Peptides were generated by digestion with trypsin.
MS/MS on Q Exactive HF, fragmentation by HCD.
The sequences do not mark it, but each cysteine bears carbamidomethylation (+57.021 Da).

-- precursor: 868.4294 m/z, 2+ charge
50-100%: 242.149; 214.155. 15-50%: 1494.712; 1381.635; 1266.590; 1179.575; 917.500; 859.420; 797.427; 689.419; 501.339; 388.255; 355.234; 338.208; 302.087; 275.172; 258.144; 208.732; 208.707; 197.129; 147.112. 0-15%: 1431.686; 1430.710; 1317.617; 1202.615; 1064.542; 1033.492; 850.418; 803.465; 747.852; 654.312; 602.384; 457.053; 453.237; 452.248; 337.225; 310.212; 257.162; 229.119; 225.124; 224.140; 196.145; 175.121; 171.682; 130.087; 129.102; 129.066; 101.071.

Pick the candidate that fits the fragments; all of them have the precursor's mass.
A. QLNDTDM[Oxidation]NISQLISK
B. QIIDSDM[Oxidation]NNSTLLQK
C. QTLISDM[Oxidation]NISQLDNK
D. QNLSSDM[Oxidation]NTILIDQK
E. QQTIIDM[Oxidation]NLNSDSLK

B, sequence QIIDSDM[Oxidation]NNSTLLQK. Matched b and y fragment ions: 4 for A, 16 for B, 1 for C, 2 for D and 1 for E.

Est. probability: 99%
Assignments: {"y1": 147.112, "y2": 275.172, "y3": 388.255, "y4": 501.339, "y5": 602.384, "y6": 689.419, "y7": 803.465, "y8": 917.500, "y9": 1064.542, "y10": 1179.575, "y11": 1266.590, "y12": 1381.635, "y13": 1494.712, "y13++": 747.852, "b2": 242.149, "b3": 355.234, "y1-H2O": 129.102, "y1-NH3": 130.087, "y2-H2O": 257.162, "y2-NH3": 258.144, "y13-CH4SO": 1430.710, "b2-H2O": 224.140, "b2-NH3": 225.124, "b3-H2O": 337.225, "b3-NH3": 338.208, "b4-H2O": 452.248, "b4-NH3": 453.237, "b6-H2O": 654.312, "a1": 101.071, "a2": 214.155, "precursor-H2O++": 859.420, "int(ID)": 229.119}